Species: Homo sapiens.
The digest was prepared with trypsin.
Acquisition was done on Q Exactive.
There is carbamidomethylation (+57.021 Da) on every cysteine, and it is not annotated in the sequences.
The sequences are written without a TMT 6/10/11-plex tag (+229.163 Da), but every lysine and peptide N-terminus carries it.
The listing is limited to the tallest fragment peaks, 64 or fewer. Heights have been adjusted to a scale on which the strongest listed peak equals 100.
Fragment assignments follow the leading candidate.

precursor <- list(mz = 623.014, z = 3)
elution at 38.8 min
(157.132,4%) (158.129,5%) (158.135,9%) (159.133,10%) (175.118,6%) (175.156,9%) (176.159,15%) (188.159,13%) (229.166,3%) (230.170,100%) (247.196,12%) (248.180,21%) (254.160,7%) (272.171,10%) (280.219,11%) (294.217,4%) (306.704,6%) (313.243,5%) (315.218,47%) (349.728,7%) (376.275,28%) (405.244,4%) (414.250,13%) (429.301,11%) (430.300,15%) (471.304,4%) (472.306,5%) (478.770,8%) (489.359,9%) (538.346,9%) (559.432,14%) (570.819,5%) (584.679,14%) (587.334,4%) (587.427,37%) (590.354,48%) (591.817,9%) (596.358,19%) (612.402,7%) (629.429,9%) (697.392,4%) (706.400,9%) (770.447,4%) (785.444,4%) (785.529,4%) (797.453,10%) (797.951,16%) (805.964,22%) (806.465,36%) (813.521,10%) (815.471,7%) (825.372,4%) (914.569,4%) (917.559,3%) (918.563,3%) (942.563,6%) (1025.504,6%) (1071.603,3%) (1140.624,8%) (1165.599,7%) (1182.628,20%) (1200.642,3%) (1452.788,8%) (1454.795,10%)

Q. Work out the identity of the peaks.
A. 230.17 cleaved tag, 294.22 b1++, 306.70 y3-NH3++, 315.22 y3++, 349.73 y4-H3PO4++, 376.28 y1, 414.25 y5-H3PO4++, 478.77 y6-H3PO4++, 559.43 a1, 570.82 b6-H3PO4++, 587.43 b1, 590.35 parent-H3PO4+++, 591.82 y8-H3PO4++, 612.40 y3-NH3, 629.43 y3, 697.39 b8-H3PO4++, 785.53 a3, 813.52 b3, 914.57 a4, 942.56 b4, 1071.60 b5, 1140.62 b6-H3PO4, 1182.63 y8-H3PO4

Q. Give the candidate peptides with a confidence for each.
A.
#1 KPEEES(ph)PRK: 99%

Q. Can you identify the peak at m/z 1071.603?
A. The peak at m/z 1071.603 is b5: the first 5 residues (KPEEE), charge 1+.

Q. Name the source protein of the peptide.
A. Nuclear autoantigenic sperm protein (NASP, P49321), residues 721 to 729.

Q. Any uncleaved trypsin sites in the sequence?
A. missed=1; after R8.

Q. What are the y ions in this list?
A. y1 and y3.